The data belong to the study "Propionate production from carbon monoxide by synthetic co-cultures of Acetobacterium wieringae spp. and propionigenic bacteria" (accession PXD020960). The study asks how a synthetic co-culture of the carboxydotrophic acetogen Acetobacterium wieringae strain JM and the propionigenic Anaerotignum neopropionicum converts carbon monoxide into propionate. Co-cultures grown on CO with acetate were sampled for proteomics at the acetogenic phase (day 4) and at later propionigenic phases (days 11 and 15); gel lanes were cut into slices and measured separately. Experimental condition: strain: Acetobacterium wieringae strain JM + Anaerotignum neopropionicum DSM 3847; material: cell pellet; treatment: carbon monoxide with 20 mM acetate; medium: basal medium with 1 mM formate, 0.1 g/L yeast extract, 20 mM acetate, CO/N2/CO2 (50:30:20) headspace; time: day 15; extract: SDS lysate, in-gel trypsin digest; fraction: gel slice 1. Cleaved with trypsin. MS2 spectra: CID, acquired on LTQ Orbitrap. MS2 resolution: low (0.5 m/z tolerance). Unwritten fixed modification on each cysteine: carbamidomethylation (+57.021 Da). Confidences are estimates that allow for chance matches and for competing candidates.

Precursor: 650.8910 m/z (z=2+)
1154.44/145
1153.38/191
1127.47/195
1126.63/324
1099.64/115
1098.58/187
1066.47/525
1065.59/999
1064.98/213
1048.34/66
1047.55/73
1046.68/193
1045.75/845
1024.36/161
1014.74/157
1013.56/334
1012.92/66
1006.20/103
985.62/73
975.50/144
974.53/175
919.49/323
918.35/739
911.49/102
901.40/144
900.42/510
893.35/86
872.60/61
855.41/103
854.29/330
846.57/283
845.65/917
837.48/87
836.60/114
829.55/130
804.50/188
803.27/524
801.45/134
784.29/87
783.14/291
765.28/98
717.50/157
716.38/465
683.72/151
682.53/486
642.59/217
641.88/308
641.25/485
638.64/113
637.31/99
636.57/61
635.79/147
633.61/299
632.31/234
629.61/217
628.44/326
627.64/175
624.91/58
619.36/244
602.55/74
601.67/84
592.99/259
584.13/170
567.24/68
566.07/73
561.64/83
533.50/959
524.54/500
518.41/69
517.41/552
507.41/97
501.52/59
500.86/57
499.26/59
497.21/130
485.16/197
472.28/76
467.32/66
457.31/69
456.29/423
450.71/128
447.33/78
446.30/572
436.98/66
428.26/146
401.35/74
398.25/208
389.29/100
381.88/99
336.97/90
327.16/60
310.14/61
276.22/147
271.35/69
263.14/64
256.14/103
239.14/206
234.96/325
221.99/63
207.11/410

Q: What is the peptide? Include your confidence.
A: VRAEYPLAIIR 0.99

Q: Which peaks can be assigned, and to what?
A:
* 401.35 = y3+
* 472.28 = y4+
* 682.53 = y6+
* 845.65 = y7+
* 974.53 = y8+
* 1045.75 = y9+
* 601.67 = y10++
* 256.14 = b2+
* 327.16 = b3+
* 456.29 = b4+
* 619.36 = b5+
* 716.38 = b6+
* 829.55 = b7+
* 900.42 = b8+
* 1013.56 = b9+
* 1126.63 = b10+
* 239.14 = b2-NH3+
* 310.14 = b3-NH3+
* 428.26 = a4+
* 872.60 = a8+
* 985.62 = a9+
* 641.88 = parent-H2O++
* 457.31 = b4+ 13C
* 683.72 = y6+ 13C
* 717.50 = b6+ 13C
* 846.57 = y7+ 13C
* 901.40 = b8+ 13C
* 1014.74 = b9+ 13C
* 1046.68 = y9+ 13C
* 1127.47 = b10+ 13C

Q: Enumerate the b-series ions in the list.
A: b2, b3, b4, b5, b6, b7, b8, b9 and b10.

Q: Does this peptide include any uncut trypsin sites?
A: The count is 1, after R2.